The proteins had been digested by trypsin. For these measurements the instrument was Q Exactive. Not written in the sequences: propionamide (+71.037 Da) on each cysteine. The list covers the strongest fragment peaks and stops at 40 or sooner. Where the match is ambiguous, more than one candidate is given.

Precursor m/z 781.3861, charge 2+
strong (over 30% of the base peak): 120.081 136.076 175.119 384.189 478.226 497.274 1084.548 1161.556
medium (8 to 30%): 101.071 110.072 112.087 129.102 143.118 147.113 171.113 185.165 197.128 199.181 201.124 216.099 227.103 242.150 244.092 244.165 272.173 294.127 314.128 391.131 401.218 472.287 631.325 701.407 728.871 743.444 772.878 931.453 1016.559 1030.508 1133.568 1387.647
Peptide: FCRPNLEVMPER
Posterior probability: 0.90
Other candidates: -
Mods: only the fixed ones
Calculated mass: 1560.7541 Da
Precursor error: +2.3 ppm
Share of listed intensity explained: 51%
Bond coverage: 5 of 11
Observed mass: 1560.758 Da
Peak labels:
175.119 → y1
1084.548 → y9
120.081 → immonium F
384.189 → y3-17
1161.556 → b9
478.226 → b3
631.325 → y5
401.218 → y3
772.878 → parent-17(2+)
931.453 → b7
1030.508 → b8
1387.647 → b11
294.127 → a2
227.103 → int. PE
1133.568 → a9
112.087 → immonium R-17